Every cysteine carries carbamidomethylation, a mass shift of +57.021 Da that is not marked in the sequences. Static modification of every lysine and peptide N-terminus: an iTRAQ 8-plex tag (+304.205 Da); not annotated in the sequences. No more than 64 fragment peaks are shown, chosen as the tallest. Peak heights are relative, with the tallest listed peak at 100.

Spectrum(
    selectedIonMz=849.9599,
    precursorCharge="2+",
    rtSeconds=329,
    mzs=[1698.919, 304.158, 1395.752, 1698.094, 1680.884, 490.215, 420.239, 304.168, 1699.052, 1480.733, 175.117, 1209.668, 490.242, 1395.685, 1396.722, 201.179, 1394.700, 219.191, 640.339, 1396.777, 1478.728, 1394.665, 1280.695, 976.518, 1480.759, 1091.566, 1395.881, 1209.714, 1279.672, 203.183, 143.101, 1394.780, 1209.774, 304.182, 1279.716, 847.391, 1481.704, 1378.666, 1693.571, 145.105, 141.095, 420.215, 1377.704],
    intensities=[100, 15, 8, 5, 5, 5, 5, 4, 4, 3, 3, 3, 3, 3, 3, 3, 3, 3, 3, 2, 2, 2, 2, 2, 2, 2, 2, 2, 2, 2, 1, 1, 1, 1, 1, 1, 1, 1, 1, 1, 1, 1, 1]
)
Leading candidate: DKLEDADER
P(correct): 95%
Other possibilities: none in contention
Modified residues: only the fixed ones | Molecular formula: C57[13C]14H119N19[15N]2O26 | Calculated mass: 1697.9046 Da | Share of listed intensity explained: 20% | Backbone bonds with an ion: 5 of 8
Fragment annotation: 175.117 -> y1, 304.158 -> y2, 420.239 -> b1, 490.215 -> y4, 640.339 -> y8++, 847.391 -> y7, 1209.714 -> b5, 1279.672 -> y8, 1395.752 -> b7

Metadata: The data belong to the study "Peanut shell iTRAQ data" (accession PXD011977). The specimen is from Arachis hypogaea. Sample conditions: run type: fraction series; material: shell; extract: high-pH reversed-phase peptide fraction; itraq channels: mixed treatment conditions. Proteolysis: trypsin. Instrument: TripleTOF 5600.